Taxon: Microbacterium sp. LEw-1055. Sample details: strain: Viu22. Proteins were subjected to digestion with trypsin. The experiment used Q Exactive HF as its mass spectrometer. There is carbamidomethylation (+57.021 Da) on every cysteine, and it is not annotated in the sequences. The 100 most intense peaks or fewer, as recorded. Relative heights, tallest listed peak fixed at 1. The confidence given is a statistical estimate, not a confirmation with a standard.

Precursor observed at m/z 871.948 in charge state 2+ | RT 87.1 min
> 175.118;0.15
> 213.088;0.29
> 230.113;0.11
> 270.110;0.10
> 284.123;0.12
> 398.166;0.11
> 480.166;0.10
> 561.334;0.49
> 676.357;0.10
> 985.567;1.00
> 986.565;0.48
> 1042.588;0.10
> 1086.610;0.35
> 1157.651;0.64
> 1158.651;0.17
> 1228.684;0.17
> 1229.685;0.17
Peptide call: SSGPDAAATPLVDALTTR [0.90]
Chemical formula: C73H123N21O28 | Matched intensity: 91% | Bond coverage: 7 of 17
What each peak is: y1 at 175.12, y5 at 561.33, y6 at 676.36, y9 at 985.57, y10 at 1086.61, y11 at 1157.65, y12 at 1228.68, int(PD) at 213.09, int(GPD) at 270.11, int(PDA) at 284.12, y9 isotope at 986.57, y11 isotope at 1158.65, y12 isotope at 1229.69